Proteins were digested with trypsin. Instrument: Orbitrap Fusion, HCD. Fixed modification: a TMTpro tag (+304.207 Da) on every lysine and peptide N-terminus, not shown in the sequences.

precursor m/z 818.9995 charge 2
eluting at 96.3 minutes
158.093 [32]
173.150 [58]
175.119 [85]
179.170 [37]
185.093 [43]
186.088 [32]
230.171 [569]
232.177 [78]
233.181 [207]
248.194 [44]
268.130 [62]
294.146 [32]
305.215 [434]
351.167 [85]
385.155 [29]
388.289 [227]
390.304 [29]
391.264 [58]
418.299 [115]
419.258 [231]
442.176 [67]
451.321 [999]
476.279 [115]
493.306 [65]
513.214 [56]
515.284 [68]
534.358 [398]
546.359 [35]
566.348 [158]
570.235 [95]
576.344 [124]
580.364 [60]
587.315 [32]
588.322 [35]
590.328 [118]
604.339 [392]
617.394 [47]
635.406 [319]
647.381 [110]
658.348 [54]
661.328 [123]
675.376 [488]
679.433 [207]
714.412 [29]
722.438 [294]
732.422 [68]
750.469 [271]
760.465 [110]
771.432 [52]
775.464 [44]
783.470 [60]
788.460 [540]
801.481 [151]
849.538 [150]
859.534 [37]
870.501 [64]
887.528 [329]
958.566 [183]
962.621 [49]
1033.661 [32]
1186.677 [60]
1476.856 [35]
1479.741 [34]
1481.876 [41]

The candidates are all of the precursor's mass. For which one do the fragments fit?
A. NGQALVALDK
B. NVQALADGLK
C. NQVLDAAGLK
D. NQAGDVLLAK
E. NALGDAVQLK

Result: A, NGQALVALDK.

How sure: 99%
Labelled peaks: GQ-CO internal (158.093), GQ internal (186.088), intact tag (305.215), a1 (391.264), b1 (419.258), y1 (451.321), b2 (476.279), y2 (566.348), a3 (576.344), b3-NH3 (587.315), b3 (604.339), a4 (647.381), b4-NH3 (658.348), b4 (675.376), y3 (679.433), y4 (750.469), a5 (760.465), b5-NH3 (771.432), b5 (788.460), y5 (849.538), a6 (859.534), b6-NH3 (870.501), b6 (887.528), b7 (958.566), y6 (962.621), y7 (1033.661), b9 (1186.677)